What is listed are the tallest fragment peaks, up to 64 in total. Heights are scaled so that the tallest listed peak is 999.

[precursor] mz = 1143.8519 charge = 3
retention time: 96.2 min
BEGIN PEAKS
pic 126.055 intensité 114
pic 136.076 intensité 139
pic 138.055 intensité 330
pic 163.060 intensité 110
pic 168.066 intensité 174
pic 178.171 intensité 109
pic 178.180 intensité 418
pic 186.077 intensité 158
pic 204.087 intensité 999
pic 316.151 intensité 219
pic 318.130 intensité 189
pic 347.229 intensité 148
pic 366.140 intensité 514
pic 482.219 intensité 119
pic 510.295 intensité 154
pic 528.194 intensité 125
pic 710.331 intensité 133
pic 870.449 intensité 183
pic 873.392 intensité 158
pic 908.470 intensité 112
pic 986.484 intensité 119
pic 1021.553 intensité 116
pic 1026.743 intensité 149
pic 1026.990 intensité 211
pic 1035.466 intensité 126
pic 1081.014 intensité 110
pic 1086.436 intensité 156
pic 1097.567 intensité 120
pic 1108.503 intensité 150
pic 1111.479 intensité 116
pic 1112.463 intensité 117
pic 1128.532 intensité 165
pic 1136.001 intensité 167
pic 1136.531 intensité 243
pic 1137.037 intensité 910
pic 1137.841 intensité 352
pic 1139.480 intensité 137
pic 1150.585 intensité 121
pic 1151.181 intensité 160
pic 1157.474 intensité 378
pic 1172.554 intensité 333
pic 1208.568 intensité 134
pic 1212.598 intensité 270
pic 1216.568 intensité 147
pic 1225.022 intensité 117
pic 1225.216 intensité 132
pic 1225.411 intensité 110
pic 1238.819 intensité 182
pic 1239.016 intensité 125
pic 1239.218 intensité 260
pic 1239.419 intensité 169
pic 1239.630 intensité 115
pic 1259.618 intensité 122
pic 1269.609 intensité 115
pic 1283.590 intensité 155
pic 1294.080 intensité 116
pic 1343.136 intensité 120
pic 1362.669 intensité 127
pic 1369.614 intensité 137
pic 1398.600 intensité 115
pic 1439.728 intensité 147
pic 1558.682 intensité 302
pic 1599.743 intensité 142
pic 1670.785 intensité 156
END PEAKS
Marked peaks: y(3) (347.229) | y(4) (510.295) | y(7) (870.449) | y(9) (1097.567) | y(10) (1212.598) | y(13) (1439.728) | y(14) (1599.743) | y(15) (1670.785) | y(21)^2 (1137.037) | y(22)^2 (1172.554) | y(25)^2 (1369.614) | b(9) (1086.436) | b(10) (1157.474) | b(13) (1398.600) | y(21)-NH3^2 (1128.532) | b(10)-H2O (1139.480) | p-H2O^3 (1137.841) | immonium Y (136.076)
Call: SSWVMTC(cam)AYAPSGN(deam)FVAC(cam)GGLDNIC(cam)SIYSLK
Certainty: 0.85
Modifications: carbamidomethylation on C7, deamidation on N14, carbamidomethylation on C18 and carbamidomethylation on C25
Chemical formula: C149H225N37O48S4
Theoretical neutral mass: 3428.5186 Da
Error: +4.5 ppm
Matched intensity: 33%
Measured neutral mass: 3428.534 Da

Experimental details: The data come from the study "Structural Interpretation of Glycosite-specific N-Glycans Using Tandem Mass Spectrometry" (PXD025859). Recorded for this sample: organism: Mus musculus; material: brain; treatment: sialidase. Peptides were produced with trypsin as the protease. The peptide ions were fragmented by HCD; the mass spectrometer was Orbitrap Fusion Lumos.